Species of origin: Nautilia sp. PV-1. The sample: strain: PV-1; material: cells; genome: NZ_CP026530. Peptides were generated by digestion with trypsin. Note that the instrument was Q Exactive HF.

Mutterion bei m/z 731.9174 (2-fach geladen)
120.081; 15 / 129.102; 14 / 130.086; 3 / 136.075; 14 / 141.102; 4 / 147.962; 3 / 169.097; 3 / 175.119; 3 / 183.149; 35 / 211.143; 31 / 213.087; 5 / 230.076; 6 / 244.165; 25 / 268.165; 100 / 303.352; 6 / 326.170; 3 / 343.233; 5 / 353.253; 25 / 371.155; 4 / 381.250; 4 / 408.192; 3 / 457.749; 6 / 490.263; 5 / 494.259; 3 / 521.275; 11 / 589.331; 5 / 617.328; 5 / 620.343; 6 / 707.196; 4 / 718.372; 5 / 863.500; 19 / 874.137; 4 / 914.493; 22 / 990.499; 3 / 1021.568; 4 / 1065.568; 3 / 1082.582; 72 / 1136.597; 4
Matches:
- [Delta:H(2)C(2)]-ALGIPAPVEVTQNK, 0.85
PTMs: an acetaldehyde adduct on the N-terminus
Calculated mass: 1461.8191 Da
Precursor error: +0.8 ppm
Explained intensity: 69%
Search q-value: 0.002
From protein: Hydroxylamine reductase (hcp, B9LA15)
Protein positions: 135-148
Order not shown by the fragments: A1-L2, P5-A6, P7-V8, T11-K14
Assignments: 268.165 b3, 1082.582 y10, 183.149 a2, 211.143 b2, 353.253 a4, 914.493 y8, 129.102 y1-H2O, 457.749 y8²⁺, 718.372 y6, 490.263 y4, 589.331 y5, 381.250 b4, 141.102 int PA-CO, 494.259 int PAPVE, 326.170 int PVE, 130.086 y1-NH3, 169.097 int PA